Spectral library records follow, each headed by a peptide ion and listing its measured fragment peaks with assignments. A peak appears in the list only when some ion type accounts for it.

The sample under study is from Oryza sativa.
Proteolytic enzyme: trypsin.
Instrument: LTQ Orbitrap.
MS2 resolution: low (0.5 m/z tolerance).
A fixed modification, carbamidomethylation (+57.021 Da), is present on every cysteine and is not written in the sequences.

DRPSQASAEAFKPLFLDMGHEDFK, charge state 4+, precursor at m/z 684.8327
294.2(76) <y2>
725.0(31) <y12^2>
777.2(95) <b21^3>
815.5(999) <b22^3>
898.2(23) <y15^2>
937.8(101) <b17^2>
1160.6(37) <b11>
1161.6(13) <b11 M+1>
Reliability: very high, 99%

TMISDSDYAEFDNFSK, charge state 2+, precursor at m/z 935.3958
346.1(42) <b3>
381.2(69) <y3>
495.1(138) <y4>
548.2(39) <b5>
592.2(26) <y5-H2O>
610.4(439) <y5>
635.2(83) <b6>
732.2(105) <b7-H2O>
750.3(178) <b7>
757.4(999) <y6>
810.5(164) <y14-H2O^2>
819.3(686) <y14^2>
886.5(971) <y7>
895.3(153) <b8-H2O>
896.1(38) <b8-H2O M+1>
913.3(385) <b8>
957.4(843) <y8>
966.2(188) <b9-H2O>
984.3(240) <b9>
1095.4(215) <b10-H2O>
1113.4(422) <b10>
1120.5(597) <y9>
1235.7(276) <y10>
1322.6(578) <y11>
1357.4(39) <b12-H2O>
1375.5(283) <b12>
1437.5(397) <y12>
1438.4(36) <y12 M+1>
1489.7(111) <b13>
1506.5(163) <y13-H2O>
1524.5(983) <y13>
1525.5(58) <y13 M+1>
1618.7(37) <b14-H2O>
1636.5(155) <b14>
1637.6(256) <y14>
1723.4(92) <b15>
Reliability: very high, 99%

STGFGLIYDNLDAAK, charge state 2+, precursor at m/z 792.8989
289.2(21) <y3>
404.3(40) <y4>
432.2(38) <b5-H2O>
517.3(32) <y5>
545.3(138) <b6-H2O>
631.4(77) <y6>
632.3(11) <y6 M+1>
648.3(38) <a7>
658.3(152) <b7-H2O>
659.4(13) <b7-H2O M+1>
670.4(35) <y12^2>
676.2(111) <b7>
698.9(71) <y13^2>
746.3(242) <y7>
747.3(34) <y7 M+1>
821.3(46) <b8-H2O>
839.3(33) <b8>
909.4(999) <y8>
910.4(126) <y8 M+1>
954.4(44) <b9>
1022.5(654) <y9>
1023.5(86) <y9 M+1>
1135.4(90) <y10>
1136.4(19) <y10 M+1>
1181.4(45) <b11>
1192.5(214) <y11>
1193.6(33) <y11 M+1>
1296.5(56) <b12>
1420.5(29) <b14-H2O>
1438.4(56) <b14>
1439.6(14) <b14 M+1>
Reliability: very high, 99%

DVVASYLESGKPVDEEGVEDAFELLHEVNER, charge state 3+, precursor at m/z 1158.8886
517.3(165) <y4>
617.3(73) <b6-H2O>
635.3(55) <b6>
646.4(330) <y5>
678.9(138) <y11^2>
736.6(73) <y12^2>
765.5(67) <y6-H2O>
783.4(999) <y6>
784.4(115) <y6 M+1>
879.0(139) <y15^2>
896.5(362) <y7>
897.6(121) <y7 M+1>
943.7(65) <y16^2>
964.4(94) <b9>
1008.1(263) <y17^2>
1009.6(334) <y8>
1010.7(60) <y8 M+1>
1021.5(62) <b10>
1030.8(137) <y27^3>
1054.5(186) <y28^3>
1087.9(206) <y29^3>
1120.6(207) <y9-H2O or y30^3>
1138.6(195) <y9>
1139.6(98) <y9 M+1>
1227.7(75) <y21^2>
1256.5(526) <y22^2>
1285.8(231) <y10>
1286.7(57) <y10 M+1>
1290.4(118) <b24^2>
1299.7(604) <y23^2>
1346.8(90) <b25^2>
1355.4(432) <y24-H2O^2>
1356.8(346) <y11>
1357.9(77) <y11 M+1>
1364.1(314) <y24^2>
1415.4(281) <b26^2>
1420.6(284) <y25^2>
1460.7(351) <b14>
1461.8(110) <b14 M+1>
1471.8(150) <y12>
1479.7(141) <b27^2>
1502.3(212) <y26^2>
1529.4(55) <b28^2>
1546.0(293) <y27^2>
1586.6(141) <b29^2>
1600.7(195) <y13>
1601.6(83) <y13 M+1>
1650.6(111) <b30^2>
1718.8(84) <b16>
1874.9(81) <b18>
Reliability: very high, 99%